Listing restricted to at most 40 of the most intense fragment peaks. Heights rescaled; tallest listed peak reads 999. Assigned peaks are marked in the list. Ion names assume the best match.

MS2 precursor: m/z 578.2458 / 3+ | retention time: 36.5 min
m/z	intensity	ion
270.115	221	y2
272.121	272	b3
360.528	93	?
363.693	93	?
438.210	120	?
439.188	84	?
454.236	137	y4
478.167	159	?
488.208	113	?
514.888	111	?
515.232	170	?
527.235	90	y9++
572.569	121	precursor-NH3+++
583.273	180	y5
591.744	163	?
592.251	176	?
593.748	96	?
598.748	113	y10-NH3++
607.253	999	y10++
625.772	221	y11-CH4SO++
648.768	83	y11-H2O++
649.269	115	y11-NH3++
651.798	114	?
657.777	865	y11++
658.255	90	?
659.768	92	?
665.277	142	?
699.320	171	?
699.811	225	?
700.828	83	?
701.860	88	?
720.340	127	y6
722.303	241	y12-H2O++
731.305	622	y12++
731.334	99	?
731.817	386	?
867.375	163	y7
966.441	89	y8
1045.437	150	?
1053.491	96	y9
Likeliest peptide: GDVFTC[Carbamidomethyl]SVM[Oxidation]HEALHN
Confidence: confident
Close rivals: none
Error: -10.9 ppm
Matched intensity: 61%
Observed mass: 1731.716 Da

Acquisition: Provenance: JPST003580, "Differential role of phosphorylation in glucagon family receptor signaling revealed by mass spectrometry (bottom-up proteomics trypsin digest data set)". Taxonomy: Homo sapiens. Recorded for this sample: strain: FreeStyle 293-F; material: cells; treatment: vehicle (DMSO); time: 10 min. Peptides were produced with trypsin as the protease.